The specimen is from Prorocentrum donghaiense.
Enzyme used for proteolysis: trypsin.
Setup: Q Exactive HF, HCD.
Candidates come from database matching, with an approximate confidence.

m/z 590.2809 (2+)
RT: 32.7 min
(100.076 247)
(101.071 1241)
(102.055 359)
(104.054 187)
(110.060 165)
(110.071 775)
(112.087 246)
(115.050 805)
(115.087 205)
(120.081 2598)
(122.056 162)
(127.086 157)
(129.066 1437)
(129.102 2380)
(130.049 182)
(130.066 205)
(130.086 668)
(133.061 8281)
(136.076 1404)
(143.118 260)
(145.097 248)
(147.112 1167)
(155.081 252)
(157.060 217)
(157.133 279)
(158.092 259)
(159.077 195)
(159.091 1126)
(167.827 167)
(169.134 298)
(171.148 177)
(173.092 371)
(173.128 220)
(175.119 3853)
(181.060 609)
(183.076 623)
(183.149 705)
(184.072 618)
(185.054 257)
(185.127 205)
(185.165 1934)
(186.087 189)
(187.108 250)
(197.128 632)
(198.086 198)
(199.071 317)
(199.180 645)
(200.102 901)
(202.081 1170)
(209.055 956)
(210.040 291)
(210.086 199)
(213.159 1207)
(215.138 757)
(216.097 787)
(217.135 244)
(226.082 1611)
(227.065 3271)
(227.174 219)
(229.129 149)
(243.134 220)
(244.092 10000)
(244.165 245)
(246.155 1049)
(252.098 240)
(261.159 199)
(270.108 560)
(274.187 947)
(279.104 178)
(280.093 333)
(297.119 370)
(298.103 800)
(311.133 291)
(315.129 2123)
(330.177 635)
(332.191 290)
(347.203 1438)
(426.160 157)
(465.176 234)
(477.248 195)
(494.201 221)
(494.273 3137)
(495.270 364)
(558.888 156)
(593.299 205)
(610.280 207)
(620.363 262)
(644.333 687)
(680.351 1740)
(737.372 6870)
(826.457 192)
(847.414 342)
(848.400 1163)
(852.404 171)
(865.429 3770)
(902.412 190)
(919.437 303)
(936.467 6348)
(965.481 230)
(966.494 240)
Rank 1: DQAQGWFTAR (99%)
Chemical formula: C52H74N16O16; Matched intensity: 59%; Bonds covered: 8 of 9; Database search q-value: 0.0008; Neutral mass: 1178.547 Da
Annotated peaks: 244.092 -> b2; 737.372 -> y6; 936.467 -> y8; 175.119 -> y1; 865.429 -> y7; 227.065 -> b2-NH3; 494.273 -> y4; 120.081 -> imm. F; 315.129 -> b3; 680.351 -> y5; 226.082 -> b2-H2O; 347.203 -> y3; 101.071 -> imm. Q; 848.400 -> y7-NH3; 159.091 -> imm. W; 246.155 -> y2; 200.102 -> internal QA; 298.103 -> b3-NH3; 216.097 -> a2; 330.177 -> y3-NH3; 173.092 -> internal TA; 297.119 -> b3-H2O; 847.414 -> y7-H2O; 919.437 -> y8-NH3; 158.092 -> y1-NH3; 155.081 -> internal TA-H2O; 145.097 -> internal TA-CO; 112.087 -> imm. R-NH3; 477.248 -> y4-NH3; 186.087 -> internal QG; 426.160 -> b4-NH3; 229.129 -> y2-NH3